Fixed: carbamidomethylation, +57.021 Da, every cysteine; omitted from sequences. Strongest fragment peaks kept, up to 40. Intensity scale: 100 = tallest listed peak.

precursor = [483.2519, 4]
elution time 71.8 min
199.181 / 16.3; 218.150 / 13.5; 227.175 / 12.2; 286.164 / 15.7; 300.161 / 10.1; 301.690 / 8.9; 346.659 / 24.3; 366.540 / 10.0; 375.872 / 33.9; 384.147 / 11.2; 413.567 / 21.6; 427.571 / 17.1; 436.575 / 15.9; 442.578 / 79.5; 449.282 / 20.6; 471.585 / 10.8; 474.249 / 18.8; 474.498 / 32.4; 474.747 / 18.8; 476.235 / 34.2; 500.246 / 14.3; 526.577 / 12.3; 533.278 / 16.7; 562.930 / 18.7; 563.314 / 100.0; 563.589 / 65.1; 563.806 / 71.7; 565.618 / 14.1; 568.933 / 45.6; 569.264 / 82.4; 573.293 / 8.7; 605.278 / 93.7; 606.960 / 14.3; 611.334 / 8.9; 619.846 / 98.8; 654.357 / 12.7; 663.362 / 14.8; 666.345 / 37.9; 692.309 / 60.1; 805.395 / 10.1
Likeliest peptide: LRN(+0.98)DVERLQLSEEEAK [fairly high]
Chemical formula: C80H136N24O31
Bonds covered: 7 of 15
Protein: Unconventional myosin-Va (Myo5a, Q99104)
Neutral mass: 1928.978 Da
Order not fixed by the main ion series: L1-D4, E6-Q9, A15-K16
Labelled peaks: 218.150 [y2]; 476.235 [y4]; 605.278 [y5]; 692.309 [y6]; 346.659 [y6++]; 805.395 [y7]; 666.345 [y11++]; 500.246 [b4]; 300.161 [b5++]; 375.872 [b9+++]; 619.846 [b10++]; 413.567 [b10+++]; 663.362 [b11++]; 442.578 [b11+++]; 611.334 [b10-NH3++]; 654.357 [b11-H2O++]

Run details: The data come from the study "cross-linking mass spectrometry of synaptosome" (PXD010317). Sample organism: Mus musculus. Conditions of this sample: run type: fraction series; strain: C57BL/6; material: hippocampus; extract: synaptosome fraction; treatment: DSSO cross-linking; fraction: SCX fraction 19. For digestion, trypsin was used. Recorded with CID fragmentation (instrument: LTQ Orbitrap Elite).